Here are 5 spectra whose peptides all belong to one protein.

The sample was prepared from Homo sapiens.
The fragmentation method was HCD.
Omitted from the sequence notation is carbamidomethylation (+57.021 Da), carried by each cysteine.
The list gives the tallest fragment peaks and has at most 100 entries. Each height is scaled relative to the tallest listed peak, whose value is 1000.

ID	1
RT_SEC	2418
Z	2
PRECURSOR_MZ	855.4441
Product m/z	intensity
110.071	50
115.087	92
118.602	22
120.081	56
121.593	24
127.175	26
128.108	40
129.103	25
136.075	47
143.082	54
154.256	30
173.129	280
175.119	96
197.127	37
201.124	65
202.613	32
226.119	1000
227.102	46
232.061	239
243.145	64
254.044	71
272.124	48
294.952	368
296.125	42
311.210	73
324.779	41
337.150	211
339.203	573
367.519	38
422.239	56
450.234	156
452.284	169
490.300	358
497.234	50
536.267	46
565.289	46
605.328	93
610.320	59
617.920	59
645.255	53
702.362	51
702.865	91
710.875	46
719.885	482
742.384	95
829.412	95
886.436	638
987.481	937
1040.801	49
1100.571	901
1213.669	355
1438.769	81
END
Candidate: AAEPQIITGSHDTTIR (confident, 99%)
Labelled peaks: int. PQ at 226.119; y9 at 987.481; y10 at 1100.571; y8 at 886.436; int. PQI at 339.203; y13 2+ at 719.885; y4 at 490.300; y11 at 1213.669; int. PQII at 452.284; y1 at 175.119; y7 at 829.412; y6 at 742.384; y5 at 605.328; a2 at 115.087; y13 at 1438.769; b6 at 610.320; b2 at 143.082; imm. H at 110.071; b5 at 497.234; b3 at 272.124; int. EP at 227.102; y13-H2O 2+ at 710.875

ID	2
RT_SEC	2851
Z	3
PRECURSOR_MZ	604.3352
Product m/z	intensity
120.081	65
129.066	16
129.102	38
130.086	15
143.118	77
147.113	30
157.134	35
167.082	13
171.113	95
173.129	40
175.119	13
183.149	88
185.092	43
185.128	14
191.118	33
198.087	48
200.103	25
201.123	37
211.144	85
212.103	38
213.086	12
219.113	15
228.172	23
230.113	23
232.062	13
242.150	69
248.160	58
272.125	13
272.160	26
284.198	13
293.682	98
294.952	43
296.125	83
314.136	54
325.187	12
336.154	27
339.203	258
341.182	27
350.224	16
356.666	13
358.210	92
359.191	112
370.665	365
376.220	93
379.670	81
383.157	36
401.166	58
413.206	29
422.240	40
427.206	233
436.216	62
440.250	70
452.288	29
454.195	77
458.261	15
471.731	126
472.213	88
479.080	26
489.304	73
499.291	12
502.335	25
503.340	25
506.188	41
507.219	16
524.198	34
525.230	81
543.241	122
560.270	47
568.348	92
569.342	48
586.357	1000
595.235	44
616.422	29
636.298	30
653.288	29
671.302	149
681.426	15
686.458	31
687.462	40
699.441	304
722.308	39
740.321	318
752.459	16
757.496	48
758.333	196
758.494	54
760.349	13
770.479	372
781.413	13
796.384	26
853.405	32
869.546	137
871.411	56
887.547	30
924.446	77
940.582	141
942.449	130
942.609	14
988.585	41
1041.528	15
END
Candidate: PSESAAQSLAVALPLQTK (confident, 99%)
Labelled peaks: y5 at 586.357; y7 at 770.479; b8-H2O at 740.321; y6 at 699.441; int. PLQ at 339.203; b8 at 758.333; b7 at 671.302; y9 at 940.582; y8 at 869.546; b10 at 942.449; b6 at 543.241; y3-NH3 at 359.191; y5 2+ at 293.682; int. AV at 171.113; y3 at 376.220; y5-H2O at 568.348; y3-H2O at 358.210; int. LP-CO at 183.149; int. LP at 211.144; b3-H2O at 296.125; b6-H2O at 525.230; b5-H2O at 454.195; b10-H2O at 924.446; int. AV-CO at 143.118; y4 at 489.304; int. PLQT at 440.250; int. LQ at 242.150; b4 at 401.166; y2 at 248.160; b9 at 871.411; b3 at 314.136; b2 at 185.092; int. SL-CO at 173.129; int. QT-H2O at 212.103; y1-H2O at 129.102; int. SL at 201.123; b4-H2O at 383.157; int. LA-CO at 157.134; b9-H2O at 853.405; y1 at 147.113; b7-H2O at 653.288; int. LPLQ at 452.288; int. SLA at 272.160; int. AQ at 200.103; int. QT at 230.113; y6 2+ at 350.224; y7-H2O at 752.459; b11 at 1041.528; y1-NH3 at 130.086; y6-H2O at 681.426; int. LA at 185.128; int. LAV at 284.198; b2-H2O at 167.082

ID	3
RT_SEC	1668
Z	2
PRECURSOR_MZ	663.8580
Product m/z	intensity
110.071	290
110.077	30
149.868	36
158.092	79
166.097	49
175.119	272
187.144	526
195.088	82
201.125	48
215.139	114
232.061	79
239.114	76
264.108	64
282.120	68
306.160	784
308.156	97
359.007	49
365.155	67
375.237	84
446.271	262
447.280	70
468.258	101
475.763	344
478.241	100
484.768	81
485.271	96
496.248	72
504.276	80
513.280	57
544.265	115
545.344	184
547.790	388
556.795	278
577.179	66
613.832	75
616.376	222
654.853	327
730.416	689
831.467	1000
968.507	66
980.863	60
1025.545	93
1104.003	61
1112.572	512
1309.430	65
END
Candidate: TLSGHTNAVATVR (confident, 99%)
Labelled peaks: y8 at 831.467; y7 at 730.416; a2 at 187.144; y11 at 1112.572; y11-H2O 2+ at 547.790; y9-H2O 2+ at 475.763; precursor-H2O 2+ at 654.853; imm. H at 110.071; y11 2+ at 556.795; y1 at 175.119; y4 at 446.271; y6 at 616.376; y5 at 545.344; b2 at 215.139; a5 at 468.258; b5-H2O at 478.241; y9 2+ 13C at 485.271; y10 at 1025.545; y3 at 375.237; int. GH at 195.088; y9 2+ at 484.768; y10-H2O 2+ at 504.276; y1-NH3 at 158.092; int. HT at 239.114; b5 at 496.248; int. SGH at 282.120; int. SGH-H2O at 264.108; y10 2+ at 513.280; int. LS at 201.125

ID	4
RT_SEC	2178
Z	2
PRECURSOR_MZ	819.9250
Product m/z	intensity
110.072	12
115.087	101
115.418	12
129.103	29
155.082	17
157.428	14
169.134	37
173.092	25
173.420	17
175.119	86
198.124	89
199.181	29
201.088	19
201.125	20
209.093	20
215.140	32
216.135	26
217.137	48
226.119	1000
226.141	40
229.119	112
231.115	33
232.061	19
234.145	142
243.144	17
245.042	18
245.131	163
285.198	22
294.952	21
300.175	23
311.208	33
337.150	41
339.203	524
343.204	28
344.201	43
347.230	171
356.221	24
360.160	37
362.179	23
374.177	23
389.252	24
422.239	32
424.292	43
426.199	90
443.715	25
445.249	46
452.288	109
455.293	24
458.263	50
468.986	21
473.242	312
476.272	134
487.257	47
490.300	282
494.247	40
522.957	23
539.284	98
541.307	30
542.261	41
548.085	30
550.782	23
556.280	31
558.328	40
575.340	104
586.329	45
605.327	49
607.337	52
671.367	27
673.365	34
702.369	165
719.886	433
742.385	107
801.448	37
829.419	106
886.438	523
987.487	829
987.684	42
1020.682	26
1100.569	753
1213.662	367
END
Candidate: AEPQIITGSHDTTIR (confident, 99%)
Labelled peaks: int. PQ at 226.119; y9 at 987.487; y10 at 1100.569; int. PQI at 339.203; y8 at 886.438; y13 2+ at 719.886; y11 at 1213.662; y4 at 490.300; int. PQII at 452.288; y6 at 742.385; y7 at 829.419; b5 at 539.284; b4 at 426.199; int. PQ-CO at 198.124; y1 at 175.119; y11 2+ at 607.337; y5 at 605.327; y9 2+ at 494.247; int. IT at 215.140; y12 2+ at 671.367; a2 at 173.092; y3 at 389.252; b2 at 201.088; imm. H at 110.072

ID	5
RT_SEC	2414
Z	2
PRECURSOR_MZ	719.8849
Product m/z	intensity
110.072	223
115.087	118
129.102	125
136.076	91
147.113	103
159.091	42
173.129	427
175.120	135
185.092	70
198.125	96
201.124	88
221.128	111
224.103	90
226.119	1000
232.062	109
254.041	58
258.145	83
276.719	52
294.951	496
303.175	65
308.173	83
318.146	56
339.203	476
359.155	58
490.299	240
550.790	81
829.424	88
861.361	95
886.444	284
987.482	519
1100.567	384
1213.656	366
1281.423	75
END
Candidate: PQIITGSHDTTIR (confident, 99%)
Labelled peaks: b2 at 226.119; y9 at 987.482; b3 at 339.203; y10 at 1100.567; y11 at 1213.656; y8 at 886.444; y4 at 490.299; imm. H at 110.072; y1 at 175.120; a2 at 198.125; y7 at 829.424; y10 2+ at 550.790

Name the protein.
Pleiotropic regulator 1 (PLRG1, O43660).

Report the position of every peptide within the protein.
PSESAAQSLAVALPLQTK (118-135), TLSGHTNAVATVR (325-337), AAEPQIITGSHDTTIR (340-355), AEPQIITGSHDTTIR (341-355), PQIITGSHDTTIR (343-355).

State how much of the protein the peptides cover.
9% of the protein: 47 of 514 residues.